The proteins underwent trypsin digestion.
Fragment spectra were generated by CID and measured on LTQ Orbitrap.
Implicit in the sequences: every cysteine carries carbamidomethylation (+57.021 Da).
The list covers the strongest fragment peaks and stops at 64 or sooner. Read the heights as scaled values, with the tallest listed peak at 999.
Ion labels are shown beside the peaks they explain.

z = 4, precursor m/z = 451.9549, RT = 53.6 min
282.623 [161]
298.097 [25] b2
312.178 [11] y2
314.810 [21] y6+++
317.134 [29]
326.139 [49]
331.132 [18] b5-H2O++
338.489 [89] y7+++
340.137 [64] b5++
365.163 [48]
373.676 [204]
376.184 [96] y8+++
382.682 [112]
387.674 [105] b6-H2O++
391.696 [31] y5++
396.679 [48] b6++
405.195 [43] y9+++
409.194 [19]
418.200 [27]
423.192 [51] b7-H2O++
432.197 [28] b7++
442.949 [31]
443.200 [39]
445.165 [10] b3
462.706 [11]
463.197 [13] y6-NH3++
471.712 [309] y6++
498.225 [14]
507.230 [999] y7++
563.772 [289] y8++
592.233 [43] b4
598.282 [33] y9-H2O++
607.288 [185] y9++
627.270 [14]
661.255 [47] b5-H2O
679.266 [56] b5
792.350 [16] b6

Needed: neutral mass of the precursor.
1803.790 Da, calculated as (m/z − 1.00728) × 4.

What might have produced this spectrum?
CHFFSLACWFHHR (confident, 99%)

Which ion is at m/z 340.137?
m/z 340.137 is labelled b5++, which refers to the first 5 residues (CHFFS), charge 2+.

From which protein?
Napsin-A (Napsa, O09043), residues 104 to 116.